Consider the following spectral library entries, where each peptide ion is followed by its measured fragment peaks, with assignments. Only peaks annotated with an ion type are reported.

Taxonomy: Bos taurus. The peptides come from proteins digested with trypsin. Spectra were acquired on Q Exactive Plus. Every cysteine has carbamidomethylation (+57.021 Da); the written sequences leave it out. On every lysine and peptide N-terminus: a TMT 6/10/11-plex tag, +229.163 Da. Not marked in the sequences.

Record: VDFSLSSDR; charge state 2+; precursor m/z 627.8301
    112.087: 8 immonium R-NH3
    120.081: 33 immonium F
    158.092: 15 y1-NH3+
    175.119: 60 y1+
    230.170: 100 tag ion
    273.118: 6 y2-NH3+
    290.145: 2 y2+
    301.243: 11 a1+
    329.239: 8 b1+
    360.154: 3 y3-NH3+
    444.264: 19 b2+
    447.183: 4 y4-NH3+
    464.206: 3 y4+
    591.334: 9 b3+
    618.831: 5 precursor-H2O++
    650.372: 3 a4+
    660.349: 3 b4-H2O+
    678.367: 12 b4+
    791.451: 4 b5+
    811.392: 18 y7+
    878.486: 4 b6+
    926.426: 8 y8+
How sure: 99%

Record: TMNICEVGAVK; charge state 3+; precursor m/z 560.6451
    102.055: 21 immonium E
    133.043: 33 immonium C(cam)
    228.133: 4 internal-VGA
    230.170: 100 tag ion
    303.223: 11 a1+
    331.219: 17 b1+
    376.275: 94 y1+
    462.258: 19 b2+
    475.343: 33 y2+
    546.382: 14 y3+
    548.303: 5 a3+
    576.300: 75 b3+
    603.402: 52 y4+
    661.387: 15 a4+
    689.384: 33 b4+
    702.475: 11 y5+
    821.419: 7 a5+
    831.514: 3 y6+
    849.411: 16 b5+
    950.464: 6 a6+
    978.457: 26 b6+
How sure: 99%

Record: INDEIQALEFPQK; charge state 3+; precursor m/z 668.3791
    101.071: 30 immonium Q
    102.055: 11 immonium E
    120.081: 100 immonium F
    157.133: 9 internal-AL-CO
    185.128: 6 internal-AL
    217.133: 43 internal-FP-CO
    226.118: 6 internal-PQ
    230.170: 90 tag ion
    242.149: 12 internal-IQ
    243.133: 8 internal-EI
    245.128: 72 internal-FP
    292.681: 7 y3-NH3++
    301.196: 47 y3++
    315.257: 5 a1+
    343.253: 18 b1+
    374.730: 8 y4++
    376.275: 74 y1+
    457.295: 7 b2+
    487.306: 5 y2-NH3+
    504.334: 26 y2+
    572.323: 32 b3+
    601.385: 82 y3+
    673.370: 10 a4+
    701.364: 97 b4+
    748.448: 19 y4+
    814.450: 39 b5+
    877.495: 7 y5+
    942.508: 30 b6+
    1013.539: 26 b7+
How sure: 99%

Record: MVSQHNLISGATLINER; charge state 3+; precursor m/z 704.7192
    101.071: 9 immonium Q
    102.055: 4 immonium E
    110.071: 100 immonium H
    112.087: 5 immonium R-NH3
    158.092: 6 y1-NH3+
    175.119: 30 y1+
    200.139: 5 internal-NL-CO
    228.135: 4 internal-NL
    230.170: 38 tag ion
    252.109: 9 internal-HN
    361.210: 6 b1+
    397.710: 3 b5-H2O++
    401.177: 4 y3-NH3+
    406.717: 32 b5++
    428.248: 7 internal-NLIS
    455.226: 8 b6-NH3++
    460.279: 10 b2+
    463.739: 73 b6++
    520.281: 17 b7++
    529.304: 4 b3-H2O+
    547.310: 11 b3+
    611.822: 26 b9-NH3++
    657.356: 8 b4-H2O+
    675.369: 45 b4+
    745.420: 5 y6+
    812.420: 8 b5+
    873.476: 11 y8+
    960.508: 41 y9+
    1073.590: 19 y10+
    1186.681: 9 y11+
    1300.718: 5 y12+
How sure: 99%